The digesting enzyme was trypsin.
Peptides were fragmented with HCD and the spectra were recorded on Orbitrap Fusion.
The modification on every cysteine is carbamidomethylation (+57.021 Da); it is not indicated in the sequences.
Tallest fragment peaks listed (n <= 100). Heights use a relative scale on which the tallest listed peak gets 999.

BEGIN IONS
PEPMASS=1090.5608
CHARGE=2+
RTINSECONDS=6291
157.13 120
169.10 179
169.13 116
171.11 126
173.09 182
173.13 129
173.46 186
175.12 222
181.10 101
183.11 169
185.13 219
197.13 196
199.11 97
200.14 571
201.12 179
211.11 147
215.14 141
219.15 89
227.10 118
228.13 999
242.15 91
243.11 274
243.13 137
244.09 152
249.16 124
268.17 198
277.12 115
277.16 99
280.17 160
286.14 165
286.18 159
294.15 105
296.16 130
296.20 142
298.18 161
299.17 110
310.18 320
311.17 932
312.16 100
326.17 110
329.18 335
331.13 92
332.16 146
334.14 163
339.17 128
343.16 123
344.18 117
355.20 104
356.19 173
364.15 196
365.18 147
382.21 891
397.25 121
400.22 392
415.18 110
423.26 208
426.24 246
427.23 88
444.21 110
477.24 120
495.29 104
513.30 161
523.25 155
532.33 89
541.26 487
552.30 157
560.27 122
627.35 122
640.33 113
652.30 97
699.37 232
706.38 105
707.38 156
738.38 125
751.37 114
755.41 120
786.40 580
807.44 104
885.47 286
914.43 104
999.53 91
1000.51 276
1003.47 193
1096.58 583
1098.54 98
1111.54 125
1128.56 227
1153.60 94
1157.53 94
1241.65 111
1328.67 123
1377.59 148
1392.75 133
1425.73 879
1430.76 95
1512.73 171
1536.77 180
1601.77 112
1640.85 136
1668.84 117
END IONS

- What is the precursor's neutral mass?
  2179.107 Da = 2 × (m/z − 1.00728).

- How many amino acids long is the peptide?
  Residues: 19.

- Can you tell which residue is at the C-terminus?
  K = lysine.

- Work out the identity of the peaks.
  310.18 (y2), 423.26 (y3), 552.30 (y4), 699.37 (y5), 786.40 (y6), 885.47 (y7), 1000.51 (y8), 1128.56 (y9), 1241.65 (y10), 1328.67 (y11), 1425.73 (y12), 228.13 (b2), 329.18 (b3), 400.22 (b4), 513.30 (b5), 627.35 (b6), 755.41 (b7), 1536.77 (y13-NH3), 211.11 (b2-NH3), 311.17 (b3-H2O), 312.16 (b3-NH3), 382.21 (b4-H2O), 495.29 (b5-H2O), 738.38 (b7-NH3), 200.14 (a2), 157.13 (int(AL-CO)), 173.09 (int(TA)), 173.13 (int(SI-CO)), 183.11 (int(SI-H2O)), 185.13 (int(AL)), 197.13 (int(LT-H2O)), 201.12 (int(SI)), 215.14 (int(LT)), 242.15 (int(IQ)), 243.11 (int(NQ)), 243.13 (int(EL)), 244.09 (int(QD)), 249.16 (int(LY-CO)), 268.17 (int(LTA-H2O)), 277.12 (int(FE)), 277.16 (int(LY)), 280.17 (int(PSI-H2O)), 286.18 (int(LTA)), 298.18 (int(PSI)), 299.17 (int(ALN)), 343.16 (int(QDV)), 356.19 (int(LNQ)), 364.15 (int(SFE)), 426.24 (int(QPSI)), 427.23 (int(ALNQ)), 444.21 (int(SIQD)), 477.24 (int(SFEL)), 541.26 (int(PSIQD)), 640.33 (int(PSIQDV))

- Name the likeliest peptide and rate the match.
  NLTALNQPSIQDVSFELYK (confidence 90%)
Probable second peptide in the scan: STYLVSRPTFVACSVPAYLNQYDMTSGLK (3+, m/z 1090.21): 751.37 (y7), 807.44 (b7), 914.43 (y8), 1668.84 (b15)